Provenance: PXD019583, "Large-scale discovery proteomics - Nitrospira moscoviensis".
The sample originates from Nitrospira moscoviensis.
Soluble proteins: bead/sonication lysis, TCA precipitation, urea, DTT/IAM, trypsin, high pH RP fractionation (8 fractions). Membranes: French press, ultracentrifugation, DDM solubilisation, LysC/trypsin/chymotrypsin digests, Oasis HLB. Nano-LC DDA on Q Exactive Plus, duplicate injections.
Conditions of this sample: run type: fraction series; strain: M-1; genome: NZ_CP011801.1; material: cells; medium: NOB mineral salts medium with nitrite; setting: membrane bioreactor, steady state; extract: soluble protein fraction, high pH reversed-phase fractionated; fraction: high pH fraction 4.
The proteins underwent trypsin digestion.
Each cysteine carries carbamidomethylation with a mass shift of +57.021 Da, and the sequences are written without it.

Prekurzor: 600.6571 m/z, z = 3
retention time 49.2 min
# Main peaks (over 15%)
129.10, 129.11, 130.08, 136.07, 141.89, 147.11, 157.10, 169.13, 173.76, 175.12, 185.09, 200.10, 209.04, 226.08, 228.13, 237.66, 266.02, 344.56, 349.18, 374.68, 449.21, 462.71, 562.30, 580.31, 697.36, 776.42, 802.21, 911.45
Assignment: ELSHLPVIVDPSHATGK
Reliability: very likely, 90%
Mods: none
Monoisotopic mass: 1798.9577 Da
Precursor error: -4.6 ppm
Matched intensity: 52%
Backbone bonds with an ion: 5 of 16
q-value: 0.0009
Protein match: Phospho-2-dehydro-3-deoxyheptonate aldolase (aroF, A0A0K2G860)
Protein's organism: Nitrospira moscoviensis
Precursor neutral mass: 1798.949 Da
Residues whose order the peaks leave open: E1-L5, P6-V7, V9-D10, P11-G16
Labelled peaks: y1 at 147.11; y7 at 697.36; y7^2 at 349.18; y9 at 911.45; b5 at 580.31; b7 at 776.42; y1-H2O at 129.10; y1-NH3 at 130.08; b4-H2O at 449.21; b5-H2O at 562.30